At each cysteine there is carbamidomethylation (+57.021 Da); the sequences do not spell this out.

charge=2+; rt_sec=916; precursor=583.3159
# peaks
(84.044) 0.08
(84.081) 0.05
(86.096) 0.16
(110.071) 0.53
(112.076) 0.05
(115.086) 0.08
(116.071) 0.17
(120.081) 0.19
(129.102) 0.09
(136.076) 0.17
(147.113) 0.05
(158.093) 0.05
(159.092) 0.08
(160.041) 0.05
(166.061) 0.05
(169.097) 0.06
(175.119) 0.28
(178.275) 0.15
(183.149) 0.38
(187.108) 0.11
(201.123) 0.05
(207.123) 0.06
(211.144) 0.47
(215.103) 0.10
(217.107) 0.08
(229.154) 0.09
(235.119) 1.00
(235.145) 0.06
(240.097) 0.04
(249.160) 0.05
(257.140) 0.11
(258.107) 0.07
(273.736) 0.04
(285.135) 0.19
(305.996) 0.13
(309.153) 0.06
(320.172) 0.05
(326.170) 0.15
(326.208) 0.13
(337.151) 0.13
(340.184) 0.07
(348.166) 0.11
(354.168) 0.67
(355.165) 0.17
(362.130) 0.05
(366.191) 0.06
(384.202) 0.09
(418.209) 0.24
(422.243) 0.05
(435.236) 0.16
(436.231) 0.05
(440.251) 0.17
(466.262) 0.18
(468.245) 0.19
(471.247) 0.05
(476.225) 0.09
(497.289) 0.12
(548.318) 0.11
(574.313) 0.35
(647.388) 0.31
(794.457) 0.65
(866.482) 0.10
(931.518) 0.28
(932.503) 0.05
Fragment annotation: 86.096 immonium L/I | 110.071 immonium H | 120.081 immonium F | 136.076 immonium Y | 158.093 y1-NH3 | 175.119 y1 | 183.149 internal IP-CO | 207.123 a2 | 211.144 internal IP | 217.107 b2-H2O | 235.119 b2 | 257.140 internal HF-CO | 285.135 internal HF | 320.172 y2-H2O | 354.168 b3-H2O | 384.202 internal HFV | 418.209 y3-NH3 | 435.236 y3 | 466.262 y7++ | 497.289 internal HFVI | 548.318 y4 | 574.313 precursor-H2O++ | 647.388 y5 | 794.457 y6 | 931.518 y7
ID: HPHFVIPYR
Probability correct: 0.99
Not ruled out: -
PTMs: none | Precursor error: -1.7 ppm | Intensity explained: 67% | Precursor neutral mass: 1164.617 Da | Termini: one end was not made by the enzyme | Order not fixed by the main ion series: H1-P2, P7-Y8

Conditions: The analysed material came from Homo sapiens. The sample: material: conditioned medium; strain: follower subpopulation. Protease: trypsin. Acquisition: HCD on Thermo Orbitrap Fusion Lumos Tribrid.